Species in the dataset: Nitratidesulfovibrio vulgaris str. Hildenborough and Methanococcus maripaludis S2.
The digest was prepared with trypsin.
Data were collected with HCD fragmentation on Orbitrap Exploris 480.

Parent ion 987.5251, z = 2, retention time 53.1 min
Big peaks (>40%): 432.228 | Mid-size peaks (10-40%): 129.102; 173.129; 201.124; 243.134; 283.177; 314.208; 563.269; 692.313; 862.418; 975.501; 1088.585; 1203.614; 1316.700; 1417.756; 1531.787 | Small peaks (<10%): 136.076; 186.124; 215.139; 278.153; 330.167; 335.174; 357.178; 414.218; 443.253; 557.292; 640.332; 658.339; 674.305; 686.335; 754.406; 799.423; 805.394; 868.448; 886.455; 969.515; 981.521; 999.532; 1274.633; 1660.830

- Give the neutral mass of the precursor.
  The value is 1973.036 Da, the product of (m/z − 1.00728) and 2.

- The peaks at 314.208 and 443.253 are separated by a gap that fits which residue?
  Spacing 129.045 -> glutamate (E), residue mass 129.043.

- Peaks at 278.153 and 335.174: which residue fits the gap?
  Subtraction gives 57.021, which matches the residue mass of glycine (G) (57.021).

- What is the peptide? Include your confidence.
  TVLENTLDLLGIEMPGKM (99%)

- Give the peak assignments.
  {"173.129": "a2", "186.124": "internal GK", "201.124": "b2", "215.139": "internal TL", "243.134": "internal LE", "278.153": "y2", "283.177": "internal PGK", "314.208": "b3", "330.167": "internal TLD", "335.174": "y3", "357.178": "internal LEN", "414.218": "y4-H2O", "432.228": "y4", "443.253": "b4", "557.292": "b5", "563.269": "y5", "640.332": "b6-H2O", "658.339": "b6", "674.305": "y6-H2O", "692.313": "y6", "754.406": "b7-NH3", "805.394": "y7", "862.418": "y8", "868.448": "b8-H2O", "886.455": "b8", "975.501": "y9", "981.521": "b9-H2O", "999.532": "b9", "1088.585": "y10", "1203.614": "y11", "1316.700": "y12", "1417.756": "y13", "1531.787": "y14", "1660.830": "y15"}

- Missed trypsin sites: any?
  The sequence shows 1: after K17.

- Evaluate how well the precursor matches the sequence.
  Against the calculated m/z of 987.5179, the error is +7.2 ppm.